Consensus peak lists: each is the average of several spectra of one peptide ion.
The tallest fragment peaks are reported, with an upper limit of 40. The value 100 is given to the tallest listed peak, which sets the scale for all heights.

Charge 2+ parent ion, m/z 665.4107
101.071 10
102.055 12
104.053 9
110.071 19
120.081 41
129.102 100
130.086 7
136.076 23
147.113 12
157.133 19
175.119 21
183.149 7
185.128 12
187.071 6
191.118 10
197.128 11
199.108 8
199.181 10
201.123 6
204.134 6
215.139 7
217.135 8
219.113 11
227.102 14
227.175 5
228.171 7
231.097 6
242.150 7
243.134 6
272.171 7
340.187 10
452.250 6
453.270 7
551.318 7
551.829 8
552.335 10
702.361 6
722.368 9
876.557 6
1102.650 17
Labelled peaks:
- imm. E, 102.055
- imm. F, 120.081
- y1-H2O, 129.102
- y1-NH3, 130.086
- y1, 147.113
- y2, 204.134
- b2, 228.171
- PEL internal, 340.187
- y4, 452.250
- PELL internal, 453.270
- y5, 551.318
- y10^2+, 551.829
- PELLV internal, 552.335
- y8, 876.557
- y10, 1102.650
Best match: VKPELLVVTFGK, probability 99%
Formula: C64H108N14O16; Monoisotopic mass: 1328.8068 Da; Share of listed intensity explained: 50%; From protein: 8-amino-7-oxononanoate synthase (bioF, P12998); Organism: Escherichia coli; Residues whose order the peaks leave open: V1-K2, P3-E4, L5-V7, T9-F10

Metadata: Source organism: Escherichia coli. Fragment ions were generated by HCD.